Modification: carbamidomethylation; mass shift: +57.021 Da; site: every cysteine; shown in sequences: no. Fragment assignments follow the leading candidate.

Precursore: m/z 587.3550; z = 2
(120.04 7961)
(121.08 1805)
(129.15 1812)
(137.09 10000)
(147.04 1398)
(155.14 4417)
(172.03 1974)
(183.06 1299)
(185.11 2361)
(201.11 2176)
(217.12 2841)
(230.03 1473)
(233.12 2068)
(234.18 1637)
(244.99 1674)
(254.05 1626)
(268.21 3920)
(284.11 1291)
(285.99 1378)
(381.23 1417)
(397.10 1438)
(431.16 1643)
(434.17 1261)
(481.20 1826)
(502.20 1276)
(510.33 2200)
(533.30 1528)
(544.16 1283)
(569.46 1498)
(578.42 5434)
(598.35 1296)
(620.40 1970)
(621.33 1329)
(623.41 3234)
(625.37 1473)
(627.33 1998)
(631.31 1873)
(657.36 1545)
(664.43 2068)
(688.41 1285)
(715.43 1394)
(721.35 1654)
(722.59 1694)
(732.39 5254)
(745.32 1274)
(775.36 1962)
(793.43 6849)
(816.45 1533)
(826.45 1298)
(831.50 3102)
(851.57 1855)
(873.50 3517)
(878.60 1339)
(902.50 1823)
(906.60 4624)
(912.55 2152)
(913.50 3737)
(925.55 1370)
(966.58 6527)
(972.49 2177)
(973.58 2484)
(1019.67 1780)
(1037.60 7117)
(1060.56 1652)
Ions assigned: 155.14 is y1+, 268.21 is y2+, 381.23 is y3+, 510.33 is y4+, 623.41 is y5+, 722.59 is y6+, 851.57 is y7+, 966.58 is y8+, 1037.60 is y9+, 664.43 is b6+, 793.43 is b7+, 906.60 is b8+, 1019.67 is b9+, 137.09 is y1-H2O+, 434.17 is b4-H2O+, 533.30 is b5-H2O+, 775.36 is b7-H2O+, 578.42 is parent-H2O++
Possible identities:
- K[Label:13C(6)15N(2)]ADEVLEILK[Label:13C(6)15N(2)] (prob. 99%)
Molecular formula: C40[13C]12H92N8[15N]4O17
Calculated mass: 1172.6987 Da
Precursor error: -2.8 ppm
Explained intensity: 42%

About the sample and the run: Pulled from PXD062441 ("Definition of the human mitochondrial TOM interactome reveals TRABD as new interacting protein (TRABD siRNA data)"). Material from Homo sapiens was analysed. Experimental condition: strain: HEK293 Flp-In T-REx; material: whole cell lysate; medium: SILAC DMEM high glucose with 10% dialyzed FBS; time: 72 h after siRNA transfection; silac mix: TRABD siRNA versus non-targeting siRNA. The peptides come from proteins digested with trypsin. Mass spectrometer Orbitrap Ascend, fragmentation HCD. Fragment masses are of low resolution, good to about 0.5 m/z.